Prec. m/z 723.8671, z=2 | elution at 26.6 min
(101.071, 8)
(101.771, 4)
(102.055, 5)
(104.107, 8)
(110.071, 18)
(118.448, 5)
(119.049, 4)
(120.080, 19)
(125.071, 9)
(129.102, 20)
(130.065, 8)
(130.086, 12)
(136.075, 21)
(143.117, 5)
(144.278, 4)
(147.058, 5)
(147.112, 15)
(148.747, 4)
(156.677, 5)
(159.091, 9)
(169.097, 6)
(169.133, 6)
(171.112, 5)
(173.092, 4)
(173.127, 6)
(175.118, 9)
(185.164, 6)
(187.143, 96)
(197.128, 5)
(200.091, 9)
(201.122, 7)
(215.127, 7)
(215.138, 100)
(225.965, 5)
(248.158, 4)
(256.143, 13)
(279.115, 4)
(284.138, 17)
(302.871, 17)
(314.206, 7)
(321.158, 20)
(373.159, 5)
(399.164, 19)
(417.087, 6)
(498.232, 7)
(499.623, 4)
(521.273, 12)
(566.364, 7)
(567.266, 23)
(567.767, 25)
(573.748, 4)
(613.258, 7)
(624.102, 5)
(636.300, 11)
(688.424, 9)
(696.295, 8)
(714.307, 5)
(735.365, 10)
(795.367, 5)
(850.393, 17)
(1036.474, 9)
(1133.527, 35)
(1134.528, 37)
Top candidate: TIVPWDVDTVC(+71.04)K
Posterior probability: 90%
Formula: C65H103N15O20S; Calculated mass: 1445.7225 Da; Explained intensity: 67%; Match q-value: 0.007; Protein: 2-oxoisovalerate dehydrogenase subunit beta, mitochondrial (Bckdhb, Q6P3A8); Taxon: Mus musculus; Neutral mass: 1445.720 Da
Assigned peaks:
215.138: b2
187.143: a2
1134.528: y9 isotope
1133.527: y9
567.767: y9^2 isotope
567.266: y9^2
129.102: y1-H2O
321.158: y2
399.164: PWD internal
850.393: y7
284.138: PW internal
147.112: y1
256.143: PW-CO internal
130.086: y1-NH3
521.273: y4
636.300: y5
735.365: y6
1036.474: y8
159.091: imm W
314.206: b3
498.232: VPWD internal
201.122: TV internal
613.258: PWDVD internal
173.127: TV-CO internal
714.307: PWDVDT internal
197.128: b2-H2O

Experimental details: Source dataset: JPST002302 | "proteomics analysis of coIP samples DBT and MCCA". Sample origin: Mus musculus. Sample details: genotype: wild type; treatment: anti-DBT antibody pull-down. Proteolysis: trypsin. Run on Q Exactive, fragmented with HCD.